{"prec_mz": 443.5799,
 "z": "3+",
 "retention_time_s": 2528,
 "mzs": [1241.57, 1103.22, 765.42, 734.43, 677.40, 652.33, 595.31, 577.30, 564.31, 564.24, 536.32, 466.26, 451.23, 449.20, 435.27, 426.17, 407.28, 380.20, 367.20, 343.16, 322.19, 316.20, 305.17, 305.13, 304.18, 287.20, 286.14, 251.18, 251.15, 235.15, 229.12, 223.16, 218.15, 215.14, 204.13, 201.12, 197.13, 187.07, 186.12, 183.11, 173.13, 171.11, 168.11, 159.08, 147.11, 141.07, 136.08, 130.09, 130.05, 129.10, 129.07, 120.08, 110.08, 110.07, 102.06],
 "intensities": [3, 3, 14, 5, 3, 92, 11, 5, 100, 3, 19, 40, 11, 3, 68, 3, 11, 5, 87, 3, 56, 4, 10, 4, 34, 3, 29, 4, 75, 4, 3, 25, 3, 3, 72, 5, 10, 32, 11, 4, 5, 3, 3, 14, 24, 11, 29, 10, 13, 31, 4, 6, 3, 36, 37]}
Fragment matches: 102.06 [imm(E)]; 110.07 [imm(H)]; 129.10 [y(1)-H2O]; 130.09 [y(1)-NH3]; 136.08 [imm(Y)]; 147.11 [y(1)]; 159.08 [int(GE-CO)]; 171.11 [int(IG)]; 186.12 [y(2)-H2O]; 187.07 [int(GE)]; 201.12 [int(EV-CO)]; 204.13 [y(2)]; 223.16 [a(2)]; 229.12 [int(EV)]; 251.15 [b(2)]; 286.14 [int(GEV)]; 304.18 [b(3)-H2O]; 322.19 [b(3)]; 367.20 [y(3)]; 407.28 [a(4)]; 435.27 [b(4)]; 449.20 [int(GEVY)]; 466.26 [y(4)]; 536.32 [a(5)]; 564.31 [b(5)]; 577.30 [y(5)-H2O]; 595.31 [y(5)]; 652.33 [y(6)]; 677.40 [b(6)]; 765.42 [y(7)]
Candidates, best first:
1) HLALEIGEVYGK - almost certain
PTMs: none | Chemical formula: C61H97N15O18 | Share of listed intensity explained: 88% | Order not fixed by the main ion series: H1-L2

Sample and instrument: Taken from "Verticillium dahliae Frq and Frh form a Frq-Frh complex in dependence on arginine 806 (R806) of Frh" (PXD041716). Organism(s): Verticillium dahliae JR2. Sample conditions: strain: JR2; material: mycelium; medium: simulated xylem medium (liquid); time: 2 days. The peptides result from digestion with trypsin. Recorded with HCD fragmentation (instrument: Q Exactive HF).